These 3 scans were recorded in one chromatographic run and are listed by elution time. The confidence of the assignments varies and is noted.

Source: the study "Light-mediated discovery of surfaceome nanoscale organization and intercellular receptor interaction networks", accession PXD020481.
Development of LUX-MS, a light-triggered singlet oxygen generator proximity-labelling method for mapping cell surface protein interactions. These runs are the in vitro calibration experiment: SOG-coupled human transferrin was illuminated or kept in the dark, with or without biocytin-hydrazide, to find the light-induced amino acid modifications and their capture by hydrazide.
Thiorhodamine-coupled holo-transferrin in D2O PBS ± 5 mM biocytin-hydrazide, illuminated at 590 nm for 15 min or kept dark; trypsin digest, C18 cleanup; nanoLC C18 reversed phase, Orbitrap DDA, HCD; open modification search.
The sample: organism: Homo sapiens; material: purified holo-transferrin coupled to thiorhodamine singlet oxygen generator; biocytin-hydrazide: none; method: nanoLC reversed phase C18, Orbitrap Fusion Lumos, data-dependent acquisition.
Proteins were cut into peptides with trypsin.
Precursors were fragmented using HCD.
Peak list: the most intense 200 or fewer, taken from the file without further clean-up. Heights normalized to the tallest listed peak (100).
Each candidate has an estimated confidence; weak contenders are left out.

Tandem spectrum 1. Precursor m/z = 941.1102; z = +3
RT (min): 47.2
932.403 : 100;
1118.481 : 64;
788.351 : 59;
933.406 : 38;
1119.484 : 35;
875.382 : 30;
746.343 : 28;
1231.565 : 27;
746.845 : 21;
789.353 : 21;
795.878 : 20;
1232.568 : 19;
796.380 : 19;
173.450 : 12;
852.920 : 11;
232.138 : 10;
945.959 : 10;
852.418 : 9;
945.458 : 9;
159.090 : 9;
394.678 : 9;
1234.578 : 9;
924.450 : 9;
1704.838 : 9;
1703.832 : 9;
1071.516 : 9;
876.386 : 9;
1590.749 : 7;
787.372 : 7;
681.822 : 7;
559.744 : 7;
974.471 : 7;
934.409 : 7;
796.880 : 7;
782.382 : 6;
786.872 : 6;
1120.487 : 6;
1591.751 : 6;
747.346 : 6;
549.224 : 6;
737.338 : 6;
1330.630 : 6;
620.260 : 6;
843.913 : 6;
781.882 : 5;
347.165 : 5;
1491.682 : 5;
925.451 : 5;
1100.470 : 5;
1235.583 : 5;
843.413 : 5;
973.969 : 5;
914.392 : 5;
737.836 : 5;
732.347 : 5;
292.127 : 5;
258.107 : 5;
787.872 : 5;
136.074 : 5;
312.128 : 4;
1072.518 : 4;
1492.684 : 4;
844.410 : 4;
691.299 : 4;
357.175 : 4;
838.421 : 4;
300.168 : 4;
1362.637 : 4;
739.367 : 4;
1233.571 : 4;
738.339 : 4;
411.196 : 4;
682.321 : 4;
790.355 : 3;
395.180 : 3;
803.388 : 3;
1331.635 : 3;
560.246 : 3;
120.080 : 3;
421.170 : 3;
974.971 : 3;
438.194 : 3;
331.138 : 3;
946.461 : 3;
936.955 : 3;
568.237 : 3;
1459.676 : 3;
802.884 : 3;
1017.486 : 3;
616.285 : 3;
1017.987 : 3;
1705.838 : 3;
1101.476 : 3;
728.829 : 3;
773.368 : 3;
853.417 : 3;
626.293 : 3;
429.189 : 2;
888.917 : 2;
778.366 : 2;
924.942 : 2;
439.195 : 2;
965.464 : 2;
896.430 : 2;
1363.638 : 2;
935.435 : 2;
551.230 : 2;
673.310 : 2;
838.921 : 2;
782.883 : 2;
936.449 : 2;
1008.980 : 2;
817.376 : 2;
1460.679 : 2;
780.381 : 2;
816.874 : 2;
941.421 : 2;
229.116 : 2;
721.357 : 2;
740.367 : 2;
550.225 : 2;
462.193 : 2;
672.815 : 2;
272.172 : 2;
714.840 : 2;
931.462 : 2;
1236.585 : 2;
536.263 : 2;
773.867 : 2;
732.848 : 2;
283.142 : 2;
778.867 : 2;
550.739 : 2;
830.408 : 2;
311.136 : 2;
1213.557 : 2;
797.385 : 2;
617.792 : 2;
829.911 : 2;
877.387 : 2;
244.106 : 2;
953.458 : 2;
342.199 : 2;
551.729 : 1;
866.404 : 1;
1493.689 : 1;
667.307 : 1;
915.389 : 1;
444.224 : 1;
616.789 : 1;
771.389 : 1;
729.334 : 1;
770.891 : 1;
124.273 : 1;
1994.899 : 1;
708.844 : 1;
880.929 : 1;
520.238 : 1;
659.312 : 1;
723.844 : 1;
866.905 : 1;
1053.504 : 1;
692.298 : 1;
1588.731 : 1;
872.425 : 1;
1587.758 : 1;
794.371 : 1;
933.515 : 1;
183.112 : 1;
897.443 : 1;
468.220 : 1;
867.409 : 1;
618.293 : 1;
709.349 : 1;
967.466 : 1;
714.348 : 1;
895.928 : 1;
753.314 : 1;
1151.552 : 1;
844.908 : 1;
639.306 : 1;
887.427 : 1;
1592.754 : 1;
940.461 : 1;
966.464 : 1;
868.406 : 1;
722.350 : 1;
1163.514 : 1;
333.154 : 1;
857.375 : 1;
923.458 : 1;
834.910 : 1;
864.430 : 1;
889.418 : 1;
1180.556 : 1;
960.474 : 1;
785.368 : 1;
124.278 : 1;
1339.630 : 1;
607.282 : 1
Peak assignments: y2 232.138, y3 347.165, y4 462.193, y5 549.224, y6 620.260, y7 691.299, y8 788.351, y8(2+) 394.678, y9 875.382, y9(2+) 438.194, y10 932.403, y11 1118.481, y11(2+) 559.744, y12 1231.565, y12(2+) 616.285, y13 1330.630, y14 1459.676, y15(2+) 794.371, b3 312.128, b4 411.196, b5 468.220, b8 739.367, b10 924.450, b11 1071.516, b11(2+) 536.263, b12 1234.578, b12(2+) 617.792, b13 1362.637, b13(2+) 681.822, b14 1491.682, b14(2+) 746.343, b15 1590.749, b15(2+) 795.878, b16 1703.832, b16(2+) 852.418, b17(2+) 945.458, b18(2+) 973.969, b19(2+) 1017.486, b23(2+) 1180.556, y9-18 857.375, y9-18(2+) 429.189, y10-18 914.392, y11-18 1100.470, y11-18(2+) 550.739, y11-17(2+) 551.230, y12-18 1213.557, y12-18(2+) 607.282, y15-18(2+) 785.368, b8-18 721.357, b11-18 1053.504, b13-18(2+) 672.815, b13-17(2+) 673.310, b14-18(2+) 737.338, b15-18(2+) 786.872, b15-17(2+) 787.372, b16-18(2+) 843.413, b18-17(2+) 965.464, b19-17(2+) 1008.980, p-17(3+) 935.435, internal-EV 229.116, internal-WG 244.106, internal-QE 258.107, internal-LW-28 272.172, internal-FY-28 283.142, internal-YQ 292.127, internal-LW 300.168, internal-FY 311.136, internal-WGS 331.138, internal-GQF 333.154, internal-EVL 342.199, internal-QEV 357.175, internal-YQE 421.170, internal-QFY 439.195, internal-LWGS 444.224, internal-YQEV 520.238, internal-FYQE 568.237, imm F 120.080, imm Y 136.074, imm W 159.090, y8(2+) isotope 395.180, y5 isotope 550.225, y11-17(2+) isotope 551.729, y11(2+) isotope 560.246, y12(2+) isotope 616.789, b12(2+) isotope 618.293, b13(2+) isotope 682.321, y7 isotope 692.298, b14-18(2+) isotope 737.836, b14-18(2+) 2nd isotope 738.339, b8 isotope 740.367, b14(2+) isotope 746.845, b14(2+) 2nd isotope 747.346, b15-17(2+) isotope 787.872, y8 isotope 789.353, y8 2nd isotope 790.355, b15(2+) isotope 796.380, b15(2+) 2nd isotope 796.880, b15(2+) 3rd isotope 797.385, b16-18(2+) isotope 843.913, b16-18(2+) 2nd isotope 844.410, b16-18(2+) 3rd isotope 844.908, b16(2+) isotope 852.920, b16(2+) 2nd isotope 853.417, y9 isotope 876.386, y9 2nd isotope 877.387, y10-18 isotope 915.389, b10 isotope 925.451, y10 isotope 933.406, y10 2nd isotope 934.409, b17(2+) isotope 945.959, b17(2+) 2nd isotope 946.461, b18(2+) isotope 974.471, b18(2+) 2nd isotope 974.971, b19(2+) isotope 1017.987, b11 isotope 1072.518, y11-18 isotope 1101.476, y11 isotope 1119.484, y11 2nd isotope 1120.487, y12 isotope 1232.568, y12 2nd isotope 1233.571, b12 isotope 1235.583, b12 2nd isotope 1236.585, y13 isotope 1331.635, b13 isotope 1363.638, y14 isotope 1460.679, b14 isotope 1492.684, b14 2nd isotope 1493.689, b15 isotope 1591.751, b15 2nd isotope 1592.754, b16 isotope 1704.838, b16 2nd isotope 1705.838
Shortlist:
1. SSHVGGTLGQFYQEVLWGSPAASDDGR (prob. 99%)

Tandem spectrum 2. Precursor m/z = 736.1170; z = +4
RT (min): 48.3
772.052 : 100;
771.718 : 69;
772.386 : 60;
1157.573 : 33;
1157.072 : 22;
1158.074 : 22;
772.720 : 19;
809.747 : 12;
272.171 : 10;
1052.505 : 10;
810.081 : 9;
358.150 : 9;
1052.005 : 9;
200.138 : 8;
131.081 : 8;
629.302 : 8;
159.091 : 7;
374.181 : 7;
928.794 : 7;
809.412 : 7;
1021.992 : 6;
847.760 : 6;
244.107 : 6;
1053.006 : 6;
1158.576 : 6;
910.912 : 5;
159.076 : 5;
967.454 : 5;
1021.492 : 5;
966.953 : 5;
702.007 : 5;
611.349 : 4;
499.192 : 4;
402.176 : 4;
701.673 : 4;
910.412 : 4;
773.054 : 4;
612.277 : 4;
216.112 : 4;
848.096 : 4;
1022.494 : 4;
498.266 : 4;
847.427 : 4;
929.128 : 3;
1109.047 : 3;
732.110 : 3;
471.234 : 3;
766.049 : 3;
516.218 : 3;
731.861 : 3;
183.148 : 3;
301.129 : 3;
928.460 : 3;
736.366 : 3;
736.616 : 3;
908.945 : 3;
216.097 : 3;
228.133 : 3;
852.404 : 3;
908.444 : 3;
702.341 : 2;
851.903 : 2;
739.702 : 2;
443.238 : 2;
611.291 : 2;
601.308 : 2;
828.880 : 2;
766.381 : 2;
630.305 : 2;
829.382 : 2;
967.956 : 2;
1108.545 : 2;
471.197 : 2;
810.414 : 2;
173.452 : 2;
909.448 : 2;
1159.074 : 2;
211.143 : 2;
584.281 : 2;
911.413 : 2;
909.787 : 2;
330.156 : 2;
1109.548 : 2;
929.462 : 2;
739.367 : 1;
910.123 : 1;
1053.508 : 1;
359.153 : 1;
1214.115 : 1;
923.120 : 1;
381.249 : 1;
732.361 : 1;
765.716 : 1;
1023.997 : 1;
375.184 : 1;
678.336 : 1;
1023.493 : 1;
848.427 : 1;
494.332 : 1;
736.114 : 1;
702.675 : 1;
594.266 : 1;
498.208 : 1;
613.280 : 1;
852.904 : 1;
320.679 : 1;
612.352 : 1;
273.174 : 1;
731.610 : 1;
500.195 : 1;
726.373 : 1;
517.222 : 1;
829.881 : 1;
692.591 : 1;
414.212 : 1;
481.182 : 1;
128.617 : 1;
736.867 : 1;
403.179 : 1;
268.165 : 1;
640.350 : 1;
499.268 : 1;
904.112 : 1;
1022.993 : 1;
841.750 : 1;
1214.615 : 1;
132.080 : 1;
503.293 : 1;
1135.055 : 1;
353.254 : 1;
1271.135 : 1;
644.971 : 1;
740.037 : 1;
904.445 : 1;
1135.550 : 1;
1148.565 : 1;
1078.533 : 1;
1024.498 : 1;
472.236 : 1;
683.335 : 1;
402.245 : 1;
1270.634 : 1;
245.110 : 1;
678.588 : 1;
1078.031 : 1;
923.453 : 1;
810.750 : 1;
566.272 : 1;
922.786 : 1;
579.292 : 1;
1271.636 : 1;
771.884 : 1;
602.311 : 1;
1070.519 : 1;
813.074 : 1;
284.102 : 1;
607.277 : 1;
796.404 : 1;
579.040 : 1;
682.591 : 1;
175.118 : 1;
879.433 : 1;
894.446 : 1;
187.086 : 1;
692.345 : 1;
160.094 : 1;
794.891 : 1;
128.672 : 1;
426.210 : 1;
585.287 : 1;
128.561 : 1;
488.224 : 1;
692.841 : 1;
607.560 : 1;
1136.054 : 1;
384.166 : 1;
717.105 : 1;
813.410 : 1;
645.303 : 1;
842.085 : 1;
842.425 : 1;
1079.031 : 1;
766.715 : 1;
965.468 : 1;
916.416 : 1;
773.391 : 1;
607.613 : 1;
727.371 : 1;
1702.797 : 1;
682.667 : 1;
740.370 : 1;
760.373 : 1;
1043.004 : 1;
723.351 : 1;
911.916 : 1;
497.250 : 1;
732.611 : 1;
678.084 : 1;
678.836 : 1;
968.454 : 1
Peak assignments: none
Shortlist: unassigned

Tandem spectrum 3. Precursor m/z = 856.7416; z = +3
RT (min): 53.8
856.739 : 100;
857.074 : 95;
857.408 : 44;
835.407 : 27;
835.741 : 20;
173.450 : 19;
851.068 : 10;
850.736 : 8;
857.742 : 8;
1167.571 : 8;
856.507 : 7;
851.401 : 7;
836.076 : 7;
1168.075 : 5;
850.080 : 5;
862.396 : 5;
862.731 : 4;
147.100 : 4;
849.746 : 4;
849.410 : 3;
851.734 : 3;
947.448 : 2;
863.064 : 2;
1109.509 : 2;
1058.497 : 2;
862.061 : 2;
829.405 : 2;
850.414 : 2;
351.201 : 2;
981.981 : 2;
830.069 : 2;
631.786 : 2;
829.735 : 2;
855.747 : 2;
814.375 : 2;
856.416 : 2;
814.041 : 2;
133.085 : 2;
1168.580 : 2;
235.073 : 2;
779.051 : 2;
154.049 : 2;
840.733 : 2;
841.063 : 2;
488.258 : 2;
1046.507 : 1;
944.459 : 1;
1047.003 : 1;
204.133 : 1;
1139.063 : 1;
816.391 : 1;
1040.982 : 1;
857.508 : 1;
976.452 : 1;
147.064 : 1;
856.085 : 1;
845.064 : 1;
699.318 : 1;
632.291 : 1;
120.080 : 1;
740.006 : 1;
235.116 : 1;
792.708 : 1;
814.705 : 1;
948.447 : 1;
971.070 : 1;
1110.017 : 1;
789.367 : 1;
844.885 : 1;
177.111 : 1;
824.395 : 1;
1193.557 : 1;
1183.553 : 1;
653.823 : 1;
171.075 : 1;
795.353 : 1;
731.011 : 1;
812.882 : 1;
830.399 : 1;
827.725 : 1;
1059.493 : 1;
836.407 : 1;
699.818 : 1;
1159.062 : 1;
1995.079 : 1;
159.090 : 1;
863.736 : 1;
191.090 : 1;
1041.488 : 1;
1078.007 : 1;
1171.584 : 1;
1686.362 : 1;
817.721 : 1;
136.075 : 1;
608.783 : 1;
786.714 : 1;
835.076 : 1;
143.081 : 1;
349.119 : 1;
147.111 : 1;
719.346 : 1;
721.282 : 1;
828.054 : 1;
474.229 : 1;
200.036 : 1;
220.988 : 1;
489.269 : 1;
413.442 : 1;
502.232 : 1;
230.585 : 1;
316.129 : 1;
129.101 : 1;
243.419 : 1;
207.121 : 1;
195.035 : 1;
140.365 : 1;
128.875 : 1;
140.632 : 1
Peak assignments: none
Shortlist: unassigned